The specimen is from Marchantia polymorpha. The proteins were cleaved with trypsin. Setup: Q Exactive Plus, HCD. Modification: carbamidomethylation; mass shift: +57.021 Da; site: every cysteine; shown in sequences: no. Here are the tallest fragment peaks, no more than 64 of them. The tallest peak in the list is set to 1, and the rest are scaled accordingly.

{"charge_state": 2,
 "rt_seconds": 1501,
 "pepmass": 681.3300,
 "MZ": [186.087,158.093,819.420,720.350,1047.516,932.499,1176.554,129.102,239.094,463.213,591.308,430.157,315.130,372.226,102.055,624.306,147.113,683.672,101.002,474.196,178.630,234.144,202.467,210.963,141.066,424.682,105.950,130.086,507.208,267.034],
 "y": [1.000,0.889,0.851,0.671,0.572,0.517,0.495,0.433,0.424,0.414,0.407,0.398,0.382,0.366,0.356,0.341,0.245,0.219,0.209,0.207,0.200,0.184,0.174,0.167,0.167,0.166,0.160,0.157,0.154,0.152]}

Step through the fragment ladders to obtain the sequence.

Precursor (2+) at m/z 681.3300: neutral mass 1360.645 Da.

y ions, from the C-terminus, starting at water plus a proton (19.018):
y1 147.113: +128.095 = K
y2 234.144: +87.031 = S
y4 463.213: +229.069 = perhaps D + N (order unknown)
y5 591.308: +128.095 = K
y6 720.350: +129.042 = E
y7 819.420: +99.070 = V
y8 932.499: +113.079 = L/I
y9 1047.516: +115.017 = D
y10 1176.554: +129.038 = E
Gap from the last y ion to MH+: 185.10 = perhaps A + N, or G + K, or G + Q (order unknown)

b series, N-terminal residue first, counted from a proton (1.007):
b2 186.087: +185.080 = perhaps A + N, or G + Q (order unknown)
b3 315.130: +129.043 = E
b4 430.157: +115.027 = D

So far the sequence reads {185.080}EDLVEK{229.069}SK, with masses in place of the unread parts. I and L are not distinguished.

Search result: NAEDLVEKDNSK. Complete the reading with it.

NA accounts for the 185.080 gap (calc. 185.080).
DN accounts for the 229.069 gap (calc. 229.070).
Peptide mass: 1360.647 Da (calculated).

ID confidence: near certain
Ions assigned: 147.113 y1, 234.144 y2, 463.213 y4, 591.308 y5, 720.350 y6, 819.420 y7, 932.499 y8, 1047.516 y9, 1176.554 y10, 624.306 y11^2, 186.087 b2, 315.130 b3, 430.157 b4, 129.102 y1-H2O, 130.086 y1-NH3, 158.093 a2, 102.055 imm(E)